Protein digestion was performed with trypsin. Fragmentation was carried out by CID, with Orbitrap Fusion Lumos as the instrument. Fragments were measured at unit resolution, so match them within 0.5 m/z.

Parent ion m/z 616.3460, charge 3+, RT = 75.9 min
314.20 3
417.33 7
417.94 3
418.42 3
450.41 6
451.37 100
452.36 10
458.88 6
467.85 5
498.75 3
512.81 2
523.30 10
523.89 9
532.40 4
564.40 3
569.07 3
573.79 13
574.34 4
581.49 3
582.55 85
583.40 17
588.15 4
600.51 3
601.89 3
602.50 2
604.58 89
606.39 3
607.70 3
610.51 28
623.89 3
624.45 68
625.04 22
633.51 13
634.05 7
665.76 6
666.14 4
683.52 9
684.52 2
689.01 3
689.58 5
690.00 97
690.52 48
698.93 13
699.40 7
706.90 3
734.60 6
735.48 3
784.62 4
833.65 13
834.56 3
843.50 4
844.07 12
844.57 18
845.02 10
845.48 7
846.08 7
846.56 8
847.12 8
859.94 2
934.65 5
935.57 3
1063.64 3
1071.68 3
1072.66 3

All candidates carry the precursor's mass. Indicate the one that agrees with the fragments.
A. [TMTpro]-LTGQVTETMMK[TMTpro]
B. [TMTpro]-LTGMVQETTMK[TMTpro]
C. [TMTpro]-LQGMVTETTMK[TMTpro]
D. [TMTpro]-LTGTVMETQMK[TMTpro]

Candidate C.

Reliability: 99%
Peak identities: y1 (451.37) | y1 isotope (452.36) | b7-H2O++ (523.30) | b8-H2O++ (573.79) | y2 (582.55) | y2 isotope (583.40) | precursor-H2O+++ (610.51) | b9-H2O++ (624.45) | b9++ (633.51) | y3 (683.52) | y3 isotope (684.52) | b10-H2O++ (690.00) | b10++ (698.93) | b4 (734.60) | b4 isotope (735.48) | y4 (784.62) | b5 (833.65) | b5 isotope (834.56) | b6 (934.65) | b6 isotope (935.57) | b7 (1063.64)